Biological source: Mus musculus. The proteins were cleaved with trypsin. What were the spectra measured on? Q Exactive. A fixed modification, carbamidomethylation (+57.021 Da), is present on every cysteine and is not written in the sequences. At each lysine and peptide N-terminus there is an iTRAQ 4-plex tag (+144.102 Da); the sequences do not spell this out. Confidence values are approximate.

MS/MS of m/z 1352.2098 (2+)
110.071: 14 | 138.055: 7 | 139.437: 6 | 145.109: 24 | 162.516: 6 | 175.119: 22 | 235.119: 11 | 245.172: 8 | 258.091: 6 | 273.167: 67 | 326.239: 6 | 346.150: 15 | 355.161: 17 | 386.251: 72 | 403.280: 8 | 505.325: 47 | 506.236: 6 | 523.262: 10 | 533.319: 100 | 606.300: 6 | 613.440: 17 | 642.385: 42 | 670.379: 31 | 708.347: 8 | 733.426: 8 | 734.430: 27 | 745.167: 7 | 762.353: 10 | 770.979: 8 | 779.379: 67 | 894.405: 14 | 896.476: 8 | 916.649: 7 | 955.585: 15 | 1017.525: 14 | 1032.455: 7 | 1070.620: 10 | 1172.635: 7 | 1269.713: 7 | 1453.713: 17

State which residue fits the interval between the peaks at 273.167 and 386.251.
The step is 113.084; leucine or isoleucine (L/I) has residue mass 113.084 and matches it.

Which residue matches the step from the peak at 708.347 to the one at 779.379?
The match is alanine (A): gap 71.032, residue mass 71.037.

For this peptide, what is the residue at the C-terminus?
Arginine [R].

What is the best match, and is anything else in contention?
QLFHPEQLITGKEDAANNYAR, secure, 99%

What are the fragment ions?
imm. H 110.071; intact tag 145.109; y1 175.119; int. HP 235.119; a1 245.172; b1 273.167; int. PEQ 355.161; b2 386.251; a3 505.325; y4-NH3 506.236; y4 523.262; b3 533.319; a4 642.385; b4 670.379; y6 708.347; y7-NH3 762.353; y7 779.379; y8 894.405; b6 896.476; y17(2+) 1017.525; y12 1453.713

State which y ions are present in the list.
y1, y4, y6, y7, y8, y12 and y17.

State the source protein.
Tubulin alpha-1A chain (Tuba1a, P68369), residues 85 to 105; the same sequence is also encoded elsewhere (other genes: 6).

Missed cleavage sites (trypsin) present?
1, located after K12.